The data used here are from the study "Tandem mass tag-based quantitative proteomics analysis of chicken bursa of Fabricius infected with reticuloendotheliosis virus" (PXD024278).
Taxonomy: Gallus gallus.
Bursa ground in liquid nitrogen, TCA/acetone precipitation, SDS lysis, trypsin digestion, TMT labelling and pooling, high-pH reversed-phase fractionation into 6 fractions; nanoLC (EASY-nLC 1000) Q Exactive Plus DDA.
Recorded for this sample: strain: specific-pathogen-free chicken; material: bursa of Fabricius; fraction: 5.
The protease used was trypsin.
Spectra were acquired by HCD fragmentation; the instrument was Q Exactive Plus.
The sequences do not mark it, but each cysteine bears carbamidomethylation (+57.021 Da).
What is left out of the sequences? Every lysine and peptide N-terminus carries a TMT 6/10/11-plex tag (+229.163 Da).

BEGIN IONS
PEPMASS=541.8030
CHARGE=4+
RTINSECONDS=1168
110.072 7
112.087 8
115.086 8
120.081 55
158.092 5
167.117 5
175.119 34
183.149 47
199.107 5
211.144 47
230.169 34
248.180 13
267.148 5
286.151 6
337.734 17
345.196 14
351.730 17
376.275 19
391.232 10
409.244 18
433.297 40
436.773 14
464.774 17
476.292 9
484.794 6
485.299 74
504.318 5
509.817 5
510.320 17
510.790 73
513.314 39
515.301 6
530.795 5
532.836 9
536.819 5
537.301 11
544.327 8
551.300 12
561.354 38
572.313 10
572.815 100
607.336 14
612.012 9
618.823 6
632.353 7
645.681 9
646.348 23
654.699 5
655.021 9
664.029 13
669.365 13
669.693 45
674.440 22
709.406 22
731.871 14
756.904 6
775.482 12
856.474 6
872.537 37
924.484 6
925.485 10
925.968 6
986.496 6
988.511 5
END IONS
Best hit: DKPETDFFGRPIQR [99%]
Calculated mass: 2163.1842 Da
Mass error: -0.6 ppm
Share of listed intensity explained: 53%
Backbone bonds with an ion: 8 of 13
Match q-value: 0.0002
Source protein: Chromosome transmission fidelity protein 18 homolog (CHTF18, A0A8V0Z6W8)
Taxon: Gallus gallus
Observed mass: 2163.183 Da
Peak labels:
ion	m/z
y1	175.119
y4	513.314
y8++	510.790
y10++	618.823
y12++	731.871
y13+++	607.336
b1	345.196
b2++	351.730
b4++	464.774
b5++	515.301
b6++	572.815
b7++	646.348
b10+++	551.300
b13+++	664.029
y1-NH3	158.092
y2-NH3	286.151
y6-NH3	709.406
y7-NH3	856.474
precursor-H2O++++	537.301
internal-PI-CO	183.149
internal-PI	211.144
immonium R-NH3	112.087
immonium F	120.081
intact tag	230.169